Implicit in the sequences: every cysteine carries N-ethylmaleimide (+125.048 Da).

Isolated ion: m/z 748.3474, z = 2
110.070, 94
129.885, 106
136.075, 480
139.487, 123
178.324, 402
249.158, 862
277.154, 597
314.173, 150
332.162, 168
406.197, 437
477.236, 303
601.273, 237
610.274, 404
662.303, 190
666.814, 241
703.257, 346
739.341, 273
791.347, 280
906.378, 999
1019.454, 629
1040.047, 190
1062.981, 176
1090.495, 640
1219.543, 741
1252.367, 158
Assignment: YLEALDEEDDRK (secure, 99%)
Calculated mass: 1494.6838 Da | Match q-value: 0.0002 | Precursor neutral mass: 1494.680 Da | Order not fixed by the main ion series: E8-K12
Labelled peaks: 906.378 y7; 249.158 a2; 1219.543 y10; 1090.495 y9; 1019.454 y8; 277.154 b2; 136.075 immonium Y; 406.197 b3; 610.274 y10^2+; 477.236 b4; 791.347 y6; 739.341 precursor-H2O^2+; 666.814 y11^2+; 601.273 y10-H2O^2+; 662.303 y5

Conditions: Organisms in this study: Yarrowia lipolytica and Rhodotorula toruloides. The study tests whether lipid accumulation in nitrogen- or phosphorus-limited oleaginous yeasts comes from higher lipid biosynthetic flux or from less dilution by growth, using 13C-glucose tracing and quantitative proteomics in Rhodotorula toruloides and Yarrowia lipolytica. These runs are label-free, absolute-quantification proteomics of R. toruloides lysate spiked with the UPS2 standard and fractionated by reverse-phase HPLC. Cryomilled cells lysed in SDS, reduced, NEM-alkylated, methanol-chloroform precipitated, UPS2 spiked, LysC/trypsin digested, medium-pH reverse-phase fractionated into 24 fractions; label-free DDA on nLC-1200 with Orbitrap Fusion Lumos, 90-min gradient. Recorded for this sample: strain: IFO0880; material: cells; method: label-free data-dependent acquisition, Orbitrap Fusion Lumos. The proteins were cleaved with trypsin. Peptides were fragmented with HCD.